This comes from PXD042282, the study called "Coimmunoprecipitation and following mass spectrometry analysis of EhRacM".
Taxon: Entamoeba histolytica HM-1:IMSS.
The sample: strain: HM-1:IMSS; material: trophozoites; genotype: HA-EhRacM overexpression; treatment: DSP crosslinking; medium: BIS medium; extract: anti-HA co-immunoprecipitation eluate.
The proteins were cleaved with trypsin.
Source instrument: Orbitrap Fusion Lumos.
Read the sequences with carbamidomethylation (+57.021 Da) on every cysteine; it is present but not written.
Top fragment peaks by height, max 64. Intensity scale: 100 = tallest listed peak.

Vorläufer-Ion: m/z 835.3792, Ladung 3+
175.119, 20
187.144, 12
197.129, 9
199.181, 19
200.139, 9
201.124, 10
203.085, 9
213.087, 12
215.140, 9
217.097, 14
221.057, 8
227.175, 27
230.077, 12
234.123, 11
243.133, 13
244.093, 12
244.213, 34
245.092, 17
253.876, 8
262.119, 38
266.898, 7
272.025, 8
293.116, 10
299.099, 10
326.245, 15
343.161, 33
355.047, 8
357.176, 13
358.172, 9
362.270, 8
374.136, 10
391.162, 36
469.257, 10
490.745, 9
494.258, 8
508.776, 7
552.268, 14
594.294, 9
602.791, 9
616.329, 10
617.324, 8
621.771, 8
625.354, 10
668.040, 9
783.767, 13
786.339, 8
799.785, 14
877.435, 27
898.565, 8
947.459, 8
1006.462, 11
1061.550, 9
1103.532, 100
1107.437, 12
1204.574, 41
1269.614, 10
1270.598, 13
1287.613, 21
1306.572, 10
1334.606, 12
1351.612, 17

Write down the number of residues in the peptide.
20 amino acid residues.

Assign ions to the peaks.
y1 +R (175.119), y3 +FF (469.257), y4 +F (616.329), y6 +NF (877.435), y8 +PE (1103.532), y8^2+ (552.268), y9 +T (1204.574), y9^2+ (602.791), y10 +M[+15.9949] (1351.612), b2 +FN (262.119), b3 +E (391.162), y10-64 (1287.613), y10-17 (1334.606), b2-17 (245.092), b3-17 (374.136), b7-18 (786.339), a2 (234.123), int(EI-28) (215.140), int(ND) (230.077), int(EI) (243.133), int(NE) (244.093), int(NEI) (357.176)

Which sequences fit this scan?
FNEIANDSYVM[+15.9949]TPENFFFFR, firm

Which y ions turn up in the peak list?
y1, y3, y4, y6, y8, y9 and y10.

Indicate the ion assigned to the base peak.
That's y8 at m/z 1103.532, in other words the last 8 residues (PENFFFFR), charge 1+.

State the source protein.
Vacular protein sorting 33A, putative (EHI_135210, C4M107), residues 475 to 494.